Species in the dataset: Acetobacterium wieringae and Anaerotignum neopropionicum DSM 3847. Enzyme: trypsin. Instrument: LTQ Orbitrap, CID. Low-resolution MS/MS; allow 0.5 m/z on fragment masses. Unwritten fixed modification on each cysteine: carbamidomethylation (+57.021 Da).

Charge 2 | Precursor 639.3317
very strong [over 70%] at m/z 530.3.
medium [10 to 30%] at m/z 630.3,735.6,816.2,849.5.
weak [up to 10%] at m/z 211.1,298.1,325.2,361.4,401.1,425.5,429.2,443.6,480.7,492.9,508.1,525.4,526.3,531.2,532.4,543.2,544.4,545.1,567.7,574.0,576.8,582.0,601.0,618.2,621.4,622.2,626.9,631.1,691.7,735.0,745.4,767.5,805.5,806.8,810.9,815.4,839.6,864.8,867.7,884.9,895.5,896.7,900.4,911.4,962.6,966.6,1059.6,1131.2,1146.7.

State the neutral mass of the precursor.
With 1.00728 as the proton mass, (m/z − 1.00728) × 2 = 1276.649 Da.

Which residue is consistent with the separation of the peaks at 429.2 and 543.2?
The gap comes to 114.0. The residue that fits is asparagine (N), residue mass 114.0.

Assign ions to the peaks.
735.6 y6
849.5 y7 +N
962.6 y8 +L
1059.6 y9 +P
530.3 y9++
574.0 y10++ +S
429.2 b4
543.2 b5 +N
526.3 b5-NH3
630.3 prec-H2O++

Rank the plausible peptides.
#1 MSPLNPNYLTK: 99%

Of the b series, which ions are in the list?
b4 and b5.

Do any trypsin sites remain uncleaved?
None present.

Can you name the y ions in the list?
y6, y7, y8, y9 and y10.

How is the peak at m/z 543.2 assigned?
The signal at m/z 543.2 corresponds to b5, namely the first 5 residues (MSPLN), charge 1+.